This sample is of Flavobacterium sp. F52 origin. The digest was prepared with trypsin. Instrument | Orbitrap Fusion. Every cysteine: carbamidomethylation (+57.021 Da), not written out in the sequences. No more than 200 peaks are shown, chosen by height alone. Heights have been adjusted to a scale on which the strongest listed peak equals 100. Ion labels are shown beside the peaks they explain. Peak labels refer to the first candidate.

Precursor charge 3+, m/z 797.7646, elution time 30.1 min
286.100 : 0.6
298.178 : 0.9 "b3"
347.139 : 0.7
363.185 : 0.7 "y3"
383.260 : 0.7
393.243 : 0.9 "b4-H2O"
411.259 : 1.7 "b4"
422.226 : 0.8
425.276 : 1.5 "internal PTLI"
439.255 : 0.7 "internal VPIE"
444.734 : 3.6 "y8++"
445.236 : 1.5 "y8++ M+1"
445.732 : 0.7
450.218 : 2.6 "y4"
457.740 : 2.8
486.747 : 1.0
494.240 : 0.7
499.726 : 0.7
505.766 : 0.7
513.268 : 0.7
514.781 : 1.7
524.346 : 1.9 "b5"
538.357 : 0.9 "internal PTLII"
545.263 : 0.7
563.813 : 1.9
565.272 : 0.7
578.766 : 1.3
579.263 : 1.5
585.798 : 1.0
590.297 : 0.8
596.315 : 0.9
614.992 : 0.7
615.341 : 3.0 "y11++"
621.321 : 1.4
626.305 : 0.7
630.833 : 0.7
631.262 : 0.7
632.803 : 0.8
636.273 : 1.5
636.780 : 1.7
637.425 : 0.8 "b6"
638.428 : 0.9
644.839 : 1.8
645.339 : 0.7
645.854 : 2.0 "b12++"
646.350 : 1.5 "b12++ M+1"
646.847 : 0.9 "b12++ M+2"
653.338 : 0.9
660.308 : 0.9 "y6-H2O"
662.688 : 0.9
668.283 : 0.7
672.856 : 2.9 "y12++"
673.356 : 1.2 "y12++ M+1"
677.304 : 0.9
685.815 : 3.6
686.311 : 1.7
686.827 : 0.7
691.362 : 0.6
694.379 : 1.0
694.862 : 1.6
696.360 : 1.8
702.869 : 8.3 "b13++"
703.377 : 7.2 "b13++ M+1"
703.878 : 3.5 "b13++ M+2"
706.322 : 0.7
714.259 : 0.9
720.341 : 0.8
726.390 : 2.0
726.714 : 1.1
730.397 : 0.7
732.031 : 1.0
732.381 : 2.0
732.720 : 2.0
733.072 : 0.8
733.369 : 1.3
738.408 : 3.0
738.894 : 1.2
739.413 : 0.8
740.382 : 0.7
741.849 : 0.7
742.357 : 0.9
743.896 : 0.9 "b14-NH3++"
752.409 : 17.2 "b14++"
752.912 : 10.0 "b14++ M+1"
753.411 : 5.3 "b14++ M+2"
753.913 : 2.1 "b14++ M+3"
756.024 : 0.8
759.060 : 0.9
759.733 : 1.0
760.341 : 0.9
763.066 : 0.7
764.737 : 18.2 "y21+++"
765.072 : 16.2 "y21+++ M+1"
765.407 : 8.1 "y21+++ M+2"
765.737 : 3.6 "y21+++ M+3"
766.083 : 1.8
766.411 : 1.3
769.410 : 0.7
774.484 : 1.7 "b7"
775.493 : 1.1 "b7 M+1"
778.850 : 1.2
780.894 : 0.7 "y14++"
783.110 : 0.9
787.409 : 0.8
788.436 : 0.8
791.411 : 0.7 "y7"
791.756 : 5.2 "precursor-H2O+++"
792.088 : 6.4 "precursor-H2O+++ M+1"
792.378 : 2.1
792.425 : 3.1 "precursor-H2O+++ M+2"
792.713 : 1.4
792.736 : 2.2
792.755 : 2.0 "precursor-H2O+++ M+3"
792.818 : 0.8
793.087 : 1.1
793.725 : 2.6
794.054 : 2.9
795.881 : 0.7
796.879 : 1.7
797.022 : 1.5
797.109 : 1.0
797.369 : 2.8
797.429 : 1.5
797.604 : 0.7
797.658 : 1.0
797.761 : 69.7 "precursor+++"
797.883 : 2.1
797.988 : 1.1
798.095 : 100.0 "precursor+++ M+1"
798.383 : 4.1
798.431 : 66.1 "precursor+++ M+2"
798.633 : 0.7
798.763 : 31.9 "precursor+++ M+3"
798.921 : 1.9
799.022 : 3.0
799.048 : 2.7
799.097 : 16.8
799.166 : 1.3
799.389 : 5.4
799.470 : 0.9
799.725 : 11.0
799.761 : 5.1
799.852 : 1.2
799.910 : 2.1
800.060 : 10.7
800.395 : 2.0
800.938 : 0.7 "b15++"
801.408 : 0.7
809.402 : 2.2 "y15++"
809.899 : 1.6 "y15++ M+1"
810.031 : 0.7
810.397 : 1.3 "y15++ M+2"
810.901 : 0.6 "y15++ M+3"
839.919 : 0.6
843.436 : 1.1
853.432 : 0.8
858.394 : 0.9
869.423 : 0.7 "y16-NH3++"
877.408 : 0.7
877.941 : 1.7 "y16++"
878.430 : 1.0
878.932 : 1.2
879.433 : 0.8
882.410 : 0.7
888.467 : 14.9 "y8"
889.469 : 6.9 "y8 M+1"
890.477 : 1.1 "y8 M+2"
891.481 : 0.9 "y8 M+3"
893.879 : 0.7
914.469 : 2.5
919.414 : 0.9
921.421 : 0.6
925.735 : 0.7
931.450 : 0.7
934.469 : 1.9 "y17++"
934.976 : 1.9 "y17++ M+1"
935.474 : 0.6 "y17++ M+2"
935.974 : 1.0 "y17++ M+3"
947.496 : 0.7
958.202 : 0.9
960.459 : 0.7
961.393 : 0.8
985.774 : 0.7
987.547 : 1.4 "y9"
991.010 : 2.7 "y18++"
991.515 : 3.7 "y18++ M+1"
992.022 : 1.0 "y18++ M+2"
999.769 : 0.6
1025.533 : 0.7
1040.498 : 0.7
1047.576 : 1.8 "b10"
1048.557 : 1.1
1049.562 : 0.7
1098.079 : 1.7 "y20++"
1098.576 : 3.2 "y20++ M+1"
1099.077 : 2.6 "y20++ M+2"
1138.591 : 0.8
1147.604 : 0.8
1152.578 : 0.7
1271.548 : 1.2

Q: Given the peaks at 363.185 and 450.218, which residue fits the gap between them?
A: The gap is 87.033, which matches serine (S), residue mass 87.032.

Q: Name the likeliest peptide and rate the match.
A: VPTLIIHGTDDKNVPIEVSSEK
Confidence: 0.99
Other candidates: none